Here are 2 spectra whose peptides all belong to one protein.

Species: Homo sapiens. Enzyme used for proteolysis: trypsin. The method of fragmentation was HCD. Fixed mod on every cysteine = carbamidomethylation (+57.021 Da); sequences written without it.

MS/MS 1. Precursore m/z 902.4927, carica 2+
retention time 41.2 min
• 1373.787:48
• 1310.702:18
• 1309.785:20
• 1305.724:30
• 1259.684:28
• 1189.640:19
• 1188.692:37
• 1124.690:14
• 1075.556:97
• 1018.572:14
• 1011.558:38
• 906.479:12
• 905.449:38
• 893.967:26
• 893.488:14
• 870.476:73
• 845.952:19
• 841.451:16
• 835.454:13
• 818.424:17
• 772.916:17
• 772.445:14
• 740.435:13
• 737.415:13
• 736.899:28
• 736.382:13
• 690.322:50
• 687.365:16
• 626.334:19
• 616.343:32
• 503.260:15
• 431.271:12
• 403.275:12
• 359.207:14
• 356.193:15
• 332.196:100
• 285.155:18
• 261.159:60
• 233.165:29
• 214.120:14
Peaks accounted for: 359.207 y3 | 690.322 y6 | 818.424 y7 | 905.449 y8 | 1075.556 y10 | 1259.684 y12 | 687.365 y13++ | 736.899 y14++ | 845.952 y16++ | 261.159 b2 | 332.196 b3 | 431.271 b4 | 616.343 b6 | 841.451 y8-CH4SO | 1011.558 y10-CH4SO | 233.165 a2 | 893.488 precursor-H2O++ | 893.967 precursor-NH3++ | 214.120 int. VN | 285.155 int. AVN | 356.193 int. AVNA
Interpretation: IFAVNAIGISKPSM[+15.9949]PSR
Estimated probability: 99%

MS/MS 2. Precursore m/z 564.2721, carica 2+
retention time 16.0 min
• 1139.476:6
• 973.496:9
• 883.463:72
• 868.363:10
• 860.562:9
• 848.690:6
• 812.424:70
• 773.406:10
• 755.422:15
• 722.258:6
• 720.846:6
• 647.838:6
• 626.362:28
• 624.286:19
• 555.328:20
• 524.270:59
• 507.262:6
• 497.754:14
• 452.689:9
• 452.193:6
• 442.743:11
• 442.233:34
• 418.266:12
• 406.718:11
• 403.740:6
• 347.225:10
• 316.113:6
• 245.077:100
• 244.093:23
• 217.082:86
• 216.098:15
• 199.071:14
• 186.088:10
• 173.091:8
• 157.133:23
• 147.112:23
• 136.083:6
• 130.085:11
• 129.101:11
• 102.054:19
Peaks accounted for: 147.112 y1 | 347.225 y3 | 418.266 y4 | 555.328 y5 | 626.362 y6 | 812.424 y8 | 406.718 y8++ | 883.463 y9 | 442.233 y9++ | 245.077 b2 | 316.113 b3 | 129.101 y1-H2O | 130.085 y1-NH3 | 497.754 y10-H2O++ | 217.082 a2 | 102.054 E immonium
Interpretation: N[+0.9840]EAGEAHASIK
Estimated probability: 99%

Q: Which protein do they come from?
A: Myosin-binding protein C, slow-type (MYBPC1, Q00872).

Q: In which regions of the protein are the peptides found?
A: NEAGEAHASIK (603-613), IFAVNAIGISKPSMPSR (694-710).

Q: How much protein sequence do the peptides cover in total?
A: Coverage 2% (28/1141 residues).